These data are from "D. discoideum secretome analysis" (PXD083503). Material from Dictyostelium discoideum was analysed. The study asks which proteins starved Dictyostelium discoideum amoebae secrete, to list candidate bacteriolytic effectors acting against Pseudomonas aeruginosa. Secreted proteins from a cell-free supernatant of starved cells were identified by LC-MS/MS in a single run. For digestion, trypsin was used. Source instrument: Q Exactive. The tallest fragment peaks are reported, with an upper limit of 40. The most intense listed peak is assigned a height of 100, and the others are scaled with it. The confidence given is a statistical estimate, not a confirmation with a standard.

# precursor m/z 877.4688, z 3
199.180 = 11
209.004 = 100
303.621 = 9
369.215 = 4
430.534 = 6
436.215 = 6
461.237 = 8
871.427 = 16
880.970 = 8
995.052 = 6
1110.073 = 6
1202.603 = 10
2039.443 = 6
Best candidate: LIGETENLQNRPPALIPIEDNAGR
Probability correct: 60%
Precursor neutral mass: 2629.385 Da
Ions assigned:
* 871.427 = y8
* 199.180 = a2
* 1202.603 = y22^2
* 880.970 = y16^2
* 436.215 = y8^2